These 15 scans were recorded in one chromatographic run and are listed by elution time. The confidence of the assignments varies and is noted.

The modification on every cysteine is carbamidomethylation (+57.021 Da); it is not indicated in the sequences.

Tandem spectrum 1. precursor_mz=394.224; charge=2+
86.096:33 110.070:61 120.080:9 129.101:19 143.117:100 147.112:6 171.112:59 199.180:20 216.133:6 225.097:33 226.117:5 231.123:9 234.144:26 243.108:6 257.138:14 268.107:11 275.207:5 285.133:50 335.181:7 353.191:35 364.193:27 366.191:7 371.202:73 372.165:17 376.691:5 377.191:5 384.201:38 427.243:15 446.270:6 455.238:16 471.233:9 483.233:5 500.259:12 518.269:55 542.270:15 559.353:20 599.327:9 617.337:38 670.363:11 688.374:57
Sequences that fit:
1. VAVFHSK (99%)
Ions assigned:
143.12 a2
371.20 y3
110.07 Imm-H
171.11 b2
688.37 y6
518.27 y4
285.13 internal FH
617.34 y5
384.20 internal VFH
353.19 y3-H2O
225.10 internal HS
234.14 y2
129.10 y1-H2O
372.17 internal FHS
455.24 internal AVFH
257.14 internal FH-CO
500.26 y4-H2O
670.36 y6-H2O
120.08 Imm-F
471.23 internal VFHS
599.33 y5-H2O
216.13 y2-H2O
147.11 y1

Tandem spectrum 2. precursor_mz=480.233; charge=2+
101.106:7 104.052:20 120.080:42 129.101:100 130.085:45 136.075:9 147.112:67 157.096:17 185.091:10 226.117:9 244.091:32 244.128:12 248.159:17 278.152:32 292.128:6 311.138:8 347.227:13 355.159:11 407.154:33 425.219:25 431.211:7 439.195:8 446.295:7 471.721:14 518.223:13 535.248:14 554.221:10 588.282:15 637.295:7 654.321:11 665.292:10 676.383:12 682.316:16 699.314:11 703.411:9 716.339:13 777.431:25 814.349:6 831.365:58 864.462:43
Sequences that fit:
1. KDQYFMK (99%)
Ions assigned:
129.10 y1-H2O
147.11 y1
831.37 y6
130.09 y1-NH3
120.08 Imm-F
407.15 internal DQY
278.15 y2
244.09 internal DQ
425.22 y3
104.05 Imm-M
682.32 b5
588.28 y4
471.72 precursor-NH3(2+)
535.25 b4
518.22 b4-NH3
716.34 y5
244.13 b2
355.16 b3-NH3
699.31 y5-NH3
654.32 a5
554.22 internal DQYF
665.29 b5-NH3
136.08 Imm-Y
226.12 b2-H2O
439.20 internal QYF
311.14 internal YF
101.11 a1
292.13 internal QY

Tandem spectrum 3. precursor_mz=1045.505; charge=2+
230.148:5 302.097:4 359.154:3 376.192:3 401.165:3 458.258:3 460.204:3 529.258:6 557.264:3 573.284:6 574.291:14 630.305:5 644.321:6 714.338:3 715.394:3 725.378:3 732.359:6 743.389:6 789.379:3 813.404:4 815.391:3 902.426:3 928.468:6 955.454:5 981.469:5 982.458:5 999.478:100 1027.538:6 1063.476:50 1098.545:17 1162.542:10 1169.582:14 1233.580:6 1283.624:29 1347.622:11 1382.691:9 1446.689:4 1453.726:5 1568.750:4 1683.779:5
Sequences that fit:
1. ITKDDAVNAVPSM(ox)GTPTGGSR (99%)
Ions assigned:
999.48 y11-CH4SO
1063.48 y11
1283.62 y14-CH4SO
1098.55 y12-CH4SO
1169.58 y13-CH4SO
574.29 y6
1347.62 y14
1162.54 y12
1382.69 y15-CH4SO
743.39 b7
644.32 b6
1027.54 b10
732.36 y8
928.47 b9
573.28 b5
1233.58 y13
1453.73 y16-CH4SO
1683.78 y18-CH4SO
1568.75 y17-CH4SO
302.10 internal DDA
1446.69 y15
458.26 b4
902.43 y10-CH4SO
725.38 b7-H2O
401.17 internal DDAV
815.39 y9-CH4SO
359.15 internal KDD
376.19 y4
557.26 y6-NH3
460.20 internal TKDD
715.39 a7

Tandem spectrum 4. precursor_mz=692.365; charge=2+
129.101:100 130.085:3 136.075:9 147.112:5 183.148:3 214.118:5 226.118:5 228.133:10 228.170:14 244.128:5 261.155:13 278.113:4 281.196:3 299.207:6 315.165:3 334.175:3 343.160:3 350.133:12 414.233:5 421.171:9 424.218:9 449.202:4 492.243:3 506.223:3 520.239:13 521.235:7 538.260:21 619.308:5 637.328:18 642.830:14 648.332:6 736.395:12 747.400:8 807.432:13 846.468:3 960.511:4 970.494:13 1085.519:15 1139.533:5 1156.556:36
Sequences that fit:
1. VKADYAVVNYNK (99%)
Ions assigned:
129.10 y1-H2O
1156.56 y10
538.26 y4
637.33 y5
1085.52 y9
228.17 b2
642.83 y11(2+)
261.16 y2
807.43 y7
970.49 y8
350.13 internal ADY
736.40 y6
424.22 y3
136.08 Imm-Y
421.17 internal ADYA
747.40 b7
521.24 y4-NH3
648.33 b6
299.21 b3
147.11 y1
1139.53 y10-NH3
244.13 y2-NH3
214.12 internal VN
619.31 b11(2+)
414.23 b4
278.11 internal NY
449.20 internal DYAV
960.51 b9
846.47 b8
315.17 internal KAD
130.09 y1-NH3
334.18 internal YAV
281.20 b3-H2O

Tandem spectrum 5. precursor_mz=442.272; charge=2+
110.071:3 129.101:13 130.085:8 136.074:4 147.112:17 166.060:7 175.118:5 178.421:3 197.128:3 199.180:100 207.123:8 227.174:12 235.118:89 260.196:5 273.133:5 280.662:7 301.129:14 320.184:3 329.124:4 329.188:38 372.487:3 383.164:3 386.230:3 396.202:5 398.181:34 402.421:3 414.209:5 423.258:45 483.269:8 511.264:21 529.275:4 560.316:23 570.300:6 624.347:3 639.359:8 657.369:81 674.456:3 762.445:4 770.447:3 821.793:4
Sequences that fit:
1. ILPHYLK (99%)
Ions assigned:
199.18 a2
235.12 internal PH
657.37 y5
423.26 y3
329.19 y5(2+)
398.18 internal PHY
560.32 y4
511.26 internal LPHY
147.11 y1
301.13 internal HY
129.10 y1-H2O
227.17 b2
207.12 internal PH-CO
130.09 y1-NH3
280.66 y4(2+)
414.21 internal HYL
273.13 internal HY-CO
260.20 y2
136.07 Imm-Y
624.35 b5
770.45 y6
110.07 Imm-H

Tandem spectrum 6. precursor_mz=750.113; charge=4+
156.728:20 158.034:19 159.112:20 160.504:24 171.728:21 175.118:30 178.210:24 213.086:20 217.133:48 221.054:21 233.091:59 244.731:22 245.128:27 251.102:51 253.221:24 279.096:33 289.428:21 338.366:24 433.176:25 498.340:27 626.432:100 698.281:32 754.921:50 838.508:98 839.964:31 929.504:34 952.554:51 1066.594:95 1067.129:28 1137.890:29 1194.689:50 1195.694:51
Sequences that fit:
1. YDPFNNNQM(ox)YSVNSIKNNPDLRPIK (90%)
Ions assigned:
626.43 y5
838.51 y7
1066.59 y9
1195.69 y10 M+1
952.55 y8
251.10 a2
754.92 y13(2+)
1194.69 y10
217.13 internal PF-CO
929.50 y16(2+)
279.10 b2
245.13 internal PF
213.09 internal DP

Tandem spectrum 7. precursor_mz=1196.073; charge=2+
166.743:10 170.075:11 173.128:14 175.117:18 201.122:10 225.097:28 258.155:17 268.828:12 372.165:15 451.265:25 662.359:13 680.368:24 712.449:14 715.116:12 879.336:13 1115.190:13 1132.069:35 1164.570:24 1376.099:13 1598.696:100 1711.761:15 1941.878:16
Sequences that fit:
1. TVIHTQLPENLENYYQESGR (90%)
Ions assigned:
1598.70 y13
451.27 b4
680.37 b6
175.12 y1
173.13 a2
662.36 b6-H2O
201.12 b2

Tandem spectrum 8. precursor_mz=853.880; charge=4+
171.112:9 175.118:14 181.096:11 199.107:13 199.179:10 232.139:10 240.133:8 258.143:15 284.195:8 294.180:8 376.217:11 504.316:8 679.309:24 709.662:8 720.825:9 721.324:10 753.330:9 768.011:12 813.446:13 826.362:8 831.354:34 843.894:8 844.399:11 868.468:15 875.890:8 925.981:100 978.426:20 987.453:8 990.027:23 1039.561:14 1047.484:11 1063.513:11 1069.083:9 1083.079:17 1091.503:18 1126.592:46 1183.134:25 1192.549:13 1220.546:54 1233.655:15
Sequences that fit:
1. SAGTRDQDFLEHM(ox)FVATNHQYM(ox)MFFTQK (45%)
2. SAGTRDQDFLEHM(ox)FVATNHQYMM(ox)FFTQK (40%)
3. other (15%)
These differ only in where the modification sits.
Ions assigned, taking the likeliest candidate:
1220.55 b11
831.35 b8
679.31 b12(2+)
978.43 b9
1091.50 b10
258.14 y2-NH3
1192.55 a11
768.01 b20(3+)
1063.51 a10
376.22 y3
1047.48 y8-CH4SO
875.89 b15(2+)
826.36 b14(2+)

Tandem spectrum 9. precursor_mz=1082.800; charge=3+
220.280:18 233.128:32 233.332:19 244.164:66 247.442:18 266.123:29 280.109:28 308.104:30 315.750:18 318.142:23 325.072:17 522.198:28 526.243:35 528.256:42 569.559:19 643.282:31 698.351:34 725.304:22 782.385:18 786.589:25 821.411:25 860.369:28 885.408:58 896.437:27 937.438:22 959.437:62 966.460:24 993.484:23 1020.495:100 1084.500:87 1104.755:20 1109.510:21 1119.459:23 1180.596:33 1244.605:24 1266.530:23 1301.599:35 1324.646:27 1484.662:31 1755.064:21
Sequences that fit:
1. LM(ox)HQYNGVCFVDFACSGPYVEIDM(ox)HPK (90%)
Ions assigned:
244.16 y2
959.44 b8
885.41 y7
528.26 y4
526.24 b4
1301.60 y11
1180.60 y10-CH4SO
233.13 a2
643.28 y5
308.10 internal CF
266.12 internal HQ
280.11 internal CF-CO
522.20 internal CFVD
860.37 b7
1324.65 y12-CH4SO
821.41 y7-CH4SO
1244.61 y10
966.46 y8-H2O
318.14 internal GPY
1119.46 b9
1266.53 b10

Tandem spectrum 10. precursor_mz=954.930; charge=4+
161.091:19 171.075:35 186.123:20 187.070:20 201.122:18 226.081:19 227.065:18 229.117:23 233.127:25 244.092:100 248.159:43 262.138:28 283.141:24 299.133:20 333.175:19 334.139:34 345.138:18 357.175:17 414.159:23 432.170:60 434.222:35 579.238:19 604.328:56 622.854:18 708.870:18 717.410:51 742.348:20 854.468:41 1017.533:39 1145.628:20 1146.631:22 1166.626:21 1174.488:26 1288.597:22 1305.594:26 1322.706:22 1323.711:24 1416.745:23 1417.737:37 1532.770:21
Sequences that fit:
1. STQDIFGEFDGKDYDQEYFDGDVKYHLGLTADK (90%)
Ions assigned:
244.09 internal QD
432.17 b4
604.33 y6
717.41 y7
854.47 y8
1017.53 y9
1417.74 y13 M+1
434.22 y4
171.08 b2-H2O
334.14 internal FGE
262.14 y2
229.12 internal DI
1416.75 y13
414.16 b4-H2O
1146.63 y10 M+1
1145.63 y10
299.13 b3-H2O
186.12 internal GK
187.07 internal GE
333.18 y3
161.09 a2
622.85 y11(2+)
201.12 internal DI-CO
345.14 internal TQD
708.87 y13(2+)
357.18 internal QDI

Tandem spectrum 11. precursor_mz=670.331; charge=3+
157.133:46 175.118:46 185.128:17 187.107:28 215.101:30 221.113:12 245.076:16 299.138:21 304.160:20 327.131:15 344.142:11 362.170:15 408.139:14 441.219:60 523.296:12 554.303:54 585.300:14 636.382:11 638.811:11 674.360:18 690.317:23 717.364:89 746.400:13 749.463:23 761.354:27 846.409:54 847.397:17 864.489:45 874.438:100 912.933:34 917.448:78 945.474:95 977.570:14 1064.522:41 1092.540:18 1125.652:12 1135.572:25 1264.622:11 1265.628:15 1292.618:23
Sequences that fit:
1. ALADRFAEAFAEYLHER (99%)
Ions assigned:
874.44 b8
945.47 b9
717.36 y5
917.45 y7
441.22 y3
554.30 y4
846.41 y6
157.13 a2
175.12 y1
912.93 y15(2+)
1292.62 b12
304.16 y2
1092.54 b10
674.36 b6
185.13 b2
1265.63 a12 M+1
221.11 y3(2+)
1264.62 a12

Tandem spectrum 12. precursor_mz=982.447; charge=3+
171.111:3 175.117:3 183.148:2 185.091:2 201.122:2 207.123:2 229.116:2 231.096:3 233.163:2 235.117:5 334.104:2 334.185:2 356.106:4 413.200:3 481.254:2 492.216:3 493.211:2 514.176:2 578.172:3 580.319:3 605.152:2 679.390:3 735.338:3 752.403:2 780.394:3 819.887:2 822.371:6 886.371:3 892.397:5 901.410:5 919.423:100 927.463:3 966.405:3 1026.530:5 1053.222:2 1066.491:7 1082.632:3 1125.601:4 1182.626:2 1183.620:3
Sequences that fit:
1. GLEFPHVFVVGM(ox)EEDLFPSAM(ox)SMSTR (45%)
2. GLEFPHVFVVGM(ox)EEDLFPSAMSM(ox)STR (45%)
These differ only in where the modification sits.
Ions assigned, taking the likeliest candidate:
919.42 y9-CH4SO
1066.49 y10-CH4SO
822.37 y8-CH4SO
1026.53 b9
1125.60 b10
927.46 b8
780.39 b7
886.37 y8
171.11 b2
735.34 y7-CH4SO
492.22 y9(2+)
966.41 y9-NH3
175.12 y1
752.40 a7
1182.63 b11

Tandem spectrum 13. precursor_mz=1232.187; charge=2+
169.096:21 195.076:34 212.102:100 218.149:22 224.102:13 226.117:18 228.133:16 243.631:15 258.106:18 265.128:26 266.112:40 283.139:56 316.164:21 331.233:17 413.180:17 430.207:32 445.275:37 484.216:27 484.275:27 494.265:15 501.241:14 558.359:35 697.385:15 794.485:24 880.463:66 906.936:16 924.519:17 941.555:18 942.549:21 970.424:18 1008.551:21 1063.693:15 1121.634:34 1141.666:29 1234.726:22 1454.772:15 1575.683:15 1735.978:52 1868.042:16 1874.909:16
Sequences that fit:
1. LLQEIMPQYIILKPSFIGGFR (90%)
Ions assigned:
880.46 y8
1735.98 y15
1121.63 y10
484.28 b4
1234.73 y11
1008.55 y9
228.13 internal IGG

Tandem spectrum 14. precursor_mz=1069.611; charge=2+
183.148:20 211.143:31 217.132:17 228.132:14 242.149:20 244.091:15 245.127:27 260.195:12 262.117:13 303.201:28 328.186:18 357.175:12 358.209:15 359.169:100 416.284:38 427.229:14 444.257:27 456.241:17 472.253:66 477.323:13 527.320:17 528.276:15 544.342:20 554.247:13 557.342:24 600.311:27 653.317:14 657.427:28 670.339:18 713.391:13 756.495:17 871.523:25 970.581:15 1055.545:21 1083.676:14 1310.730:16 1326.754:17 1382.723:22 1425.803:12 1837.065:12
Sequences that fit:
1. IPFNLQVQDLVDVLQIGVK (99%)
Ions assigned:
359.17 internal PFN
472.25 b4
416.28 y4
211.14 b2
303.20 y3
657.43 y6
245.13 internal PF
444.26 a4
600.31 internal PFNLQ
871.52 y8
1382.72 b12
1055.55 b9
544.34 y5
183.15 a2
242.15 internal LQ
328.19 internal DLV
527.32 y5-NH3
217.13 internal PF-CO
456.24 internal VQDL
1326.75 y12
756.50 y7
970.58 y9
358.21 b3
244.09 internal QD
228.13 internal NL
1083.68 y10
262.12 internal FN
713.39 b6
357.18 internal QDL

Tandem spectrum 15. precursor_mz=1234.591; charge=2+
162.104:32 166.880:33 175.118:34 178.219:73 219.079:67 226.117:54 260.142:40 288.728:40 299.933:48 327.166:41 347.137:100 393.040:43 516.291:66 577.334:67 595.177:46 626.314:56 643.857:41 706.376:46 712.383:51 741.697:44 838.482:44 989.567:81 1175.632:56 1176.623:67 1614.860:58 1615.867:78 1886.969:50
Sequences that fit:
1. M(ox)AQFDMNPQTIADGILELVSMK (90%)
Ions assigned:
347.14 b3
989.57 y9
1615.87 y15 M+1
577.33 y5
219.08 b2
1614.86 y15
1175.63 y11
626.31 internal PQTIAD
706.38 y6
327.17 internal PQT
260.14 y2-H2O

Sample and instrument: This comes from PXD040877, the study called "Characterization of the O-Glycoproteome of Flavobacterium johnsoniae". Species sampled: Flavobacterium johnsoniae UW101. The sample: strain: UW101; material: soluble fraction; extract: SDS-PAGE gel bands, trypsin digest. Protein digestion was performed with trypsin. Measured on Orbitrap Fusion Lumos.